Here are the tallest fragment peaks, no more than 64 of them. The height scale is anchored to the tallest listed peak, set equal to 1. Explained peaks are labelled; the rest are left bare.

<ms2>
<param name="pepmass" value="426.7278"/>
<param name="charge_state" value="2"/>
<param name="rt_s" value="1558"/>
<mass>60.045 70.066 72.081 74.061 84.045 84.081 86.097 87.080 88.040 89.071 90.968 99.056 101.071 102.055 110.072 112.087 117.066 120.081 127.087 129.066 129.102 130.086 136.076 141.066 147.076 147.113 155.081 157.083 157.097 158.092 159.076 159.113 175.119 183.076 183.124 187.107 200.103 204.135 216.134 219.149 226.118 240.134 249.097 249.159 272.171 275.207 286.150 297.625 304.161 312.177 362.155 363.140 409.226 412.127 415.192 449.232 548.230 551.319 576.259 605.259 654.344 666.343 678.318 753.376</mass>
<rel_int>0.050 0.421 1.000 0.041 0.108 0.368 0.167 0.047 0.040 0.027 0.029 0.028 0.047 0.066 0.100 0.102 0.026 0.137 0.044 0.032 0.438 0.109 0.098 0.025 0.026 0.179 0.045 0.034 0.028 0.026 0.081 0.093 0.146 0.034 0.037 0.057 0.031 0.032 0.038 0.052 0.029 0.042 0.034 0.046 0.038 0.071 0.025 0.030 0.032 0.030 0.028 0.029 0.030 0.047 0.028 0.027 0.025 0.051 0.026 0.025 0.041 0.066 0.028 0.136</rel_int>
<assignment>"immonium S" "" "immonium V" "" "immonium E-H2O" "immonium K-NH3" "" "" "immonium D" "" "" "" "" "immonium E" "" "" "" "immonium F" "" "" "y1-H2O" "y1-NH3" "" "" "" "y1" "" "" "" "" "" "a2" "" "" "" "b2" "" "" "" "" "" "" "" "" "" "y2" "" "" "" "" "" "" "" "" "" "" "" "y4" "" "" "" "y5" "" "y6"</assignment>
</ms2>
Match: VSDFEKK (99%)
Modifications: none
Molecular formula: C38H61N9O13
Error: +2.5 ppm
Bond coverage: 5 of 6
Neutral mass: 851.441 Da

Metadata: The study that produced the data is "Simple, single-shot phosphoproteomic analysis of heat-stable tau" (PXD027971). Organisms in this study: Macaca mulatta and Rattus norvegicus. Recorded for this sample: material: dorsolateral prefrontal cortex; time: 25.3 years of age; age group: aged; extract: heat-stable fraction, total lysate (unenriched). The protein sample was treated with trypsin for digestion. What were the spectra measured on? Q Exactive.